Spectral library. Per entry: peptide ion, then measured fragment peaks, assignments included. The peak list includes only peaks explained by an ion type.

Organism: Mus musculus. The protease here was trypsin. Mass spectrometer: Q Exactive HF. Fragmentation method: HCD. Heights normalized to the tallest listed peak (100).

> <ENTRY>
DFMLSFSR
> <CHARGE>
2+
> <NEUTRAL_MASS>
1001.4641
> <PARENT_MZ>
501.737
idx,peak_mz,norm. int.,assignment
1,120.081,98,immonium F
2,158.092,13,y1-NH3+
3,173.128,7,internal-LS-CO
4,175.119,52,y1+
5,183.113,5,internal-LS-H2O
6,201.123,6,internal-LS
7,235.107,100,a2+
8,245.125,13,y2-NH3+
9,263.103,29,b2+
10,409.215,4,y3+
11,496.250,40,y4+
12,609.332,42,y5+
13,740.369,25,y6+
Match probability: 99%